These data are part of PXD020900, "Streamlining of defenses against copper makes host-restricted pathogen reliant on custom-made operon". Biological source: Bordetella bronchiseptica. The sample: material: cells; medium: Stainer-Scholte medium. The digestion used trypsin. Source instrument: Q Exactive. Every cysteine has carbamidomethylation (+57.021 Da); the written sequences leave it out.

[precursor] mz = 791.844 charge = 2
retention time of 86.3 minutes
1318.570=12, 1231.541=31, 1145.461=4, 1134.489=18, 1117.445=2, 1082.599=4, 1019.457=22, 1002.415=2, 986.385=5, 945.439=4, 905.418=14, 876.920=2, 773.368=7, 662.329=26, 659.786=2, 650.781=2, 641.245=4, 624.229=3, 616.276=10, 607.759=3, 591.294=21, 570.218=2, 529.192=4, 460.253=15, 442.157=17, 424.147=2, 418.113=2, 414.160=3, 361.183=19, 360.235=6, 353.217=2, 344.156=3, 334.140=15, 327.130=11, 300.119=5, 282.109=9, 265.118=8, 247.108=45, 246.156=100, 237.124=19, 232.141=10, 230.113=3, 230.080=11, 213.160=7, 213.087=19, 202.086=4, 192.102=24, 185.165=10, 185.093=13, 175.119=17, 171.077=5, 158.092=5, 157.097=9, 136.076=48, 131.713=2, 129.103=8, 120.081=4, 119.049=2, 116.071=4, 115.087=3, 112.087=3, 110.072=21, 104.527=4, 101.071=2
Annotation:
y1 +R	175.119
y2 +A	246.156
y3 +D	361.183
y4 +V	460.253
y5 +M	591.294
y6 +A	662.329
y8 +DQ	905.418
y9 +N	1019.457
y10 +D	1134.489
y11 +P	1231.541
y11++	616.276
y12 +S	1318.570
y12++	659.786
b2 +YT	265.118
y1-NH3	158.092
y3-NH3	344.156
y7-NH3	773.368
y9-NH3	1002.415
y10-NH3	1117.445
y11-NH3++	607.759
y12-H2O++	650.781
b2-H2O	247.108
b3-H2O	334.140
a2	237.124
internal-SP-CO	157.097
internal-SP	185.093
internal-PD	213.087
internal-SPD-H2O	282.109
internal-SPD	300.119
internal-PDN	327.130
internal-SPDN	414.160
internal-PDND	442.157
internal-PDNDQ	570.218
imm Q	101.071
imm R-NH3	112.087
imm Y	136.076
Putative peptide: YTSPDNDQAMVDAR (prob. 0.99)
Modified residues: none; Monoisotopic mass: 1581.6729 Da; Backbone bonds with an ion: 11 of 13; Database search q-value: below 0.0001; Organism: Bordetella bronchiseptica; Neutral mass: 1581.673 Da